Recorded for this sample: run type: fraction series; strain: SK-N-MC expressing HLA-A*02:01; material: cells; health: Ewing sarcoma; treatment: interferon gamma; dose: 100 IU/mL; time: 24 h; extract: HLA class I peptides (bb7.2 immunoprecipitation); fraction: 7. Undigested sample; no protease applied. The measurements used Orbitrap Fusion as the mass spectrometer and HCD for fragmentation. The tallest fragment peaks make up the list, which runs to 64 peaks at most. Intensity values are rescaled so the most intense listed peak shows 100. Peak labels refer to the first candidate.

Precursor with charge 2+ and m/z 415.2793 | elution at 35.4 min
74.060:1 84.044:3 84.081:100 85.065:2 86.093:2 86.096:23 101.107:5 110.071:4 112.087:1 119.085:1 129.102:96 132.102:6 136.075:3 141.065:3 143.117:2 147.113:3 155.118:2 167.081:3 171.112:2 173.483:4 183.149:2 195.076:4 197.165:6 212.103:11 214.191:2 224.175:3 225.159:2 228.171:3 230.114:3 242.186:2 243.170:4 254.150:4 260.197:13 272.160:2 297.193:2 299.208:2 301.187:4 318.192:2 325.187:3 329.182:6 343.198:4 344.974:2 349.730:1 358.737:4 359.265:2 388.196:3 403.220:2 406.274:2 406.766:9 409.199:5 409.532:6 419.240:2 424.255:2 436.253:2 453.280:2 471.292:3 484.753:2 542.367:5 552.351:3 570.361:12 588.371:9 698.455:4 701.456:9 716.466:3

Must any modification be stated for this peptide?
No, there is none to report.

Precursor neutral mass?
From (m/z − 1.00728) × 2 we get 828.544 Da.

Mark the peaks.
- 74.060: imm. T
- 84.081: imm. K-NH3
- 86.096: imm. L/I
- 101.107: a1
- 132.102: y1
- 212.103: internal GTA-H2O
- 214.191: a2
- 224.175: b2-H2O
- 225.159: b2-NH3
- 230.114: internal GTA
- 242.186: b2
- 243.170: y2-NH3
- 254.150: internal LGT-H2O
- 260.197: y2
- 272.160: internal LGT
- 299.208: b3
- 329.182: internal GTAV
- 343.198: internal LGTA
- 349.730: b7^2
- 359.265: y3
- 406.274: prec-H2O^2
- 406.766: prec-NH3^2
- 453.280: b5-H2O
- 471.292: b5
- 542.367: a6
- 552.351: b6-H2O
- 570.361: b6
- 588.371: y6
- 698.455: b7
- 701.456: y7

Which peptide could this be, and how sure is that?
KLGTAVKL
Certainty: highly likely, 90%
Close rivals: KVDKVKI - less likely, 10%
The evidence is split between these peptides.

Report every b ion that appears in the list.
b2, b3, b5, b6 and b7.

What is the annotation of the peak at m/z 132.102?
At m/z 132.102 the ion is y1, which denotes the last residue (L), charge 1+.

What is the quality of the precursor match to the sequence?
The expected m/z is 415.2789, making the error +0.9 ppm.

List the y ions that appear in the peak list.
y1, y2, y3, y6 and y7.